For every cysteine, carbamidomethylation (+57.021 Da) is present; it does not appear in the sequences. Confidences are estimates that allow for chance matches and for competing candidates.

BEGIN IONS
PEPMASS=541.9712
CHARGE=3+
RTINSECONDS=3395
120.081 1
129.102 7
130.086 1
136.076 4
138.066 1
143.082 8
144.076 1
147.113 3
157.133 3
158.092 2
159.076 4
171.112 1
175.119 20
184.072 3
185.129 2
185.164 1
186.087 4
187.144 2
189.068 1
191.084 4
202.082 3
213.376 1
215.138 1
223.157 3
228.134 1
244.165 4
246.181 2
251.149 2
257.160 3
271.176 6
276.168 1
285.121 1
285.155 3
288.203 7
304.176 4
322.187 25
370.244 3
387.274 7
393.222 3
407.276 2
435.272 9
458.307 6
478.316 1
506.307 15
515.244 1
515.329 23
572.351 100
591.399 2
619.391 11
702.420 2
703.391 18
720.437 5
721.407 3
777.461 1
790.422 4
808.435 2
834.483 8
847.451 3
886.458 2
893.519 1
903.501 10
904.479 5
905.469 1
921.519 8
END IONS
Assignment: IAHIALTGGSMGGAVLR (0.50) or LAHIALTGGSMGGAVLR (0.50)
Precursor neutral mass: 1622.892 Da
Identified fragments for the leading candidate: 157.133 a2, 158.092 y1-NH3, 159.076 internal-TG, 171.112 internal-AV, 175.119 y1, 184.072 internal-GGS-H2O, 185.129 b2, 186.087 internal-GGA, 187.144 internal-LT-CO, 189.068 internal-MG, 202.082 internal-GGS, 215.138 internal-LT, 223.157 internal-HI-CO, 228.134 internal-GAV, 251.149 internal-HI, 271.176 y2-NH3, 285.155 internal-GGAV, 288.203 y2, 304.176 b3-H2O, 322.187 b3, 370.244 y3-NH3, 387.274 y3, 393.222 internal-AHIA, 407.276 a4, 435.272 b4, 458.307 y4, 478.316 a5, 506.307 b5, 515.329 y5, 572.351 y6, 591.399 a6, 619.391 b6, 703.391 y7, 720.437 b7, 777.461 b8, 790.422 y8, 834.483 b9, 847.451 y9, 886.458 y10-H2O, 893.519 a10, 903.501 b10-H2O, 921.519 b10

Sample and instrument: Origin (species): Microbacterium sp. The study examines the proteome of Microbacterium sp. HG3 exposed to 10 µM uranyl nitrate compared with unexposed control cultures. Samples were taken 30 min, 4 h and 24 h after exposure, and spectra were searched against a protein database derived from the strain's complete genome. Sample conditions: strain: HG3. Protease used: trypsin. Spectra from Q Exactive HF.